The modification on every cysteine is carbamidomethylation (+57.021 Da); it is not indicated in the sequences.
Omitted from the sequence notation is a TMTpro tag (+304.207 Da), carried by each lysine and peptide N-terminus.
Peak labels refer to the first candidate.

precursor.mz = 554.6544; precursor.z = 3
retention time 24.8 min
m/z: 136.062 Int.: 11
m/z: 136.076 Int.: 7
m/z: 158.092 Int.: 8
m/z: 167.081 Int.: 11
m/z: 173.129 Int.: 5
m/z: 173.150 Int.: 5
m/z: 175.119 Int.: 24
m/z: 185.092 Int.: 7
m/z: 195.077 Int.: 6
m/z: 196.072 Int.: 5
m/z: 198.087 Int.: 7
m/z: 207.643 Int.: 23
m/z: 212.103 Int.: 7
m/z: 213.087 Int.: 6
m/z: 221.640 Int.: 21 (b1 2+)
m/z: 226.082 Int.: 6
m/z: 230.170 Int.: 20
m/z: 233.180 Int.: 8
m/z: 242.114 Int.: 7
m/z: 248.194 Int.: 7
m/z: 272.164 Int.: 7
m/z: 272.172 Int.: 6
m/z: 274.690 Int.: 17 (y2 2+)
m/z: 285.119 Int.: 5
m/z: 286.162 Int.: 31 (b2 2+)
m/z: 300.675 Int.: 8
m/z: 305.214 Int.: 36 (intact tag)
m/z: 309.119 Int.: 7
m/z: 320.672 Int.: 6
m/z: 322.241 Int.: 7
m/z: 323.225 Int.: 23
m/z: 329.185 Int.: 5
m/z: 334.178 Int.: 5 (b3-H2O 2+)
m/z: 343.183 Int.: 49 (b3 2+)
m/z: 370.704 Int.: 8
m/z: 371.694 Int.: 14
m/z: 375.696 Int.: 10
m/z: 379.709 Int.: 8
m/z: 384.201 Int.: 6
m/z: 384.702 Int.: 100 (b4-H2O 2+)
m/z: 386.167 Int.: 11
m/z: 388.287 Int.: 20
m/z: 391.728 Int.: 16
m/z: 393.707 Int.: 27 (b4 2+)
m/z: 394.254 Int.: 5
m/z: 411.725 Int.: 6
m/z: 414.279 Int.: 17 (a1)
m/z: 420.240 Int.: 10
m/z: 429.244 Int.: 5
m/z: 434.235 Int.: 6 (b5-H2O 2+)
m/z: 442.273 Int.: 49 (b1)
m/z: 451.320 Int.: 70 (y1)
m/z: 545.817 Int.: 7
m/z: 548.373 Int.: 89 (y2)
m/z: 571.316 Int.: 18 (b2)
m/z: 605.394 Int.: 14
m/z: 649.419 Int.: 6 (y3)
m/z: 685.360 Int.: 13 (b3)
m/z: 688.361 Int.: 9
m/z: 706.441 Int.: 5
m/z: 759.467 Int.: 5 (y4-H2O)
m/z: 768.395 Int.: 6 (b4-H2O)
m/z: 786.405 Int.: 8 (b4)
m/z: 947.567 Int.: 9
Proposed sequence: HENTVQTPK
Posterior probability: 99%
Monoisotopic mass: 1660.9394 Da | Error: +1.2 ppm | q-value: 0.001 | Protein's organism: Mus musculus | Precursor neutral mass: 1660.941 Da | Residues whose order the peaks leave open: V5-Q6

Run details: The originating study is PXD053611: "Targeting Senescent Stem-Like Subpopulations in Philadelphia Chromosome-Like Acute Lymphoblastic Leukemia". Source species: Mus musculus. Sample conditions: run type: fraction series; material: leukemia cells from xenograft; health: CRLF2-rearranged Ph-like B-cell acute lymphoblastic leukemia; treatment: ruxolitinib in vivo; extract: TiO2 phosphopeptide enrichment; mixed channels: ruxolitinib 0, 3, 7, 28, 56 days in two xenograft models; fraction: 14. Cleavage enzyme: trypsin. How were the spectra acquired? On Q Exactive HF, using HCD.